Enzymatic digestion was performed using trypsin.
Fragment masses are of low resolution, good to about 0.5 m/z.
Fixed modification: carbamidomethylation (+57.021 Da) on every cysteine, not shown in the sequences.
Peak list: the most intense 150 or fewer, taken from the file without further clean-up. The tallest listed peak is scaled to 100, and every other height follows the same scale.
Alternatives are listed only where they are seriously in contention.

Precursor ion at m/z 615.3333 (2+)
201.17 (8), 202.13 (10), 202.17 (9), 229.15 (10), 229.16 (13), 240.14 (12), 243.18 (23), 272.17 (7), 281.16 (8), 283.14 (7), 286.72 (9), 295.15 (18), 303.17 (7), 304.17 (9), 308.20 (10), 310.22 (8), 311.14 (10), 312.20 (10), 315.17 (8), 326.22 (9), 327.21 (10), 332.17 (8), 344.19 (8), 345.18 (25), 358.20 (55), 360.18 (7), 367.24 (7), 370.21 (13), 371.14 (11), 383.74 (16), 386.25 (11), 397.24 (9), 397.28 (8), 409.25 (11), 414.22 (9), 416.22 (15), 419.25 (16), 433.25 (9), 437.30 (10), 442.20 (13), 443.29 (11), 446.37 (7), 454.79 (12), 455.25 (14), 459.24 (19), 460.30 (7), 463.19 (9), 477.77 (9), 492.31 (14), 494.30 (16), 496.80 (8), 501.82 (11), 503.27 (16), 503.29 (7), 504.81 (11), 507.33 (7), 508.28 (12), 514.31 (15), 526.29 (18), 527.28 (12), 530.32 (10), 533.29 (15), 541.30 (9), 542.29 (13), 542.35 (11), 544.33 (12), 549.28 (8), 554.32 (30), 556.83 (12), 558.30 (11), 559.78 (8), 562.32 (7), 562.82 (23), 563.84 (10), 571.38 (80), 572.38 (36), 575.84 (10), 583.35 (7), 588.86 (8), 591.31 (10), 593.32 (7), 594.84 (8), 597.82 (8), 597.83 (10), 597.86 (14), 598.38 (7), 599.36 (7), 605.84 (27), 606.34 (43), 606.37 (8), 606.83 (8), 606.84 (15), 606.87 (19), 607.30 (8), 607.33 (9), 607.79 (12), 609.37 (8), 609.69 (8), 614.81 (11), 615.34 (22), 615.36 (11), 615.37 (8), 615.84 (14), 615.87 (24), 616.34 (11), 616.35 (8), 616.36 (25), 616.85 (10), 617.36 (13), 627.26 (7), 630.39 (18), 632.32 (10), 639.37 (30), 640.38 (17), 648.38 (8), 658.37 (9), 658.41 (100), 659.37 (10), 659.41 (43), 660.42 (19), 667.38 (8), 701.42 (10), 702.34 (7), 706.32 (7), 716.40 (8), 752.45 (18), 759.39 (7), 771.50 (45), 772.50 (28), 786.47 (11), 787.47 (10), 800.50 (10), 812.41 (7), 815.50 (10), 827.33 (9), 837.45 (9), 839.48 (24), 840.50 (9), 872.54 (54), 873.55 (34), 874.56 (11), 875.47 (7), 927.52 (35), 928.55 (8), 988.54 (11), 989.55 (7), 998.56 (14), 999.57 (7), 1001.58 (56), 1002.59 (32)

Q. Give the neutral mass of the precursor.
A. Result 1228.652 Da; calc: (m/z − 1.00728) × 2.

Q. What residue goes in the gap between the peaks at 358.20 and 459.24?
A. Gap 101.04: threonine (T), residue mass 101.05.

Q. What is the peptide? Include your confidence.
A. VEETLSPEVVK
Confidence: 99%
Competing matches: nothing close

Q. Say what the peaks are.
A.
  201.17 a2
  229.16 b2
  358.20 b3
  459.24 b4
  460.30 b4 isotope
  554.32 b5-H2O or y5-NH3
  571.38 y5
  606.34 prec-H2O 2+
  658.41 y6
  771.50 y7
  772.50 y7 isotope
  872.54 y8
  873.55 y8 isotope
  1001.58 y9
  1002.59 y9 isotope

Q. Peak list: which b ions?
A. b2, b3 and b4.

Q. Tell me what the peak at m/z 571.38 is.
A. The peak at m/z 571.38 is assigned to y5, which represents the last 5 residues (PEVVK), charge 1+.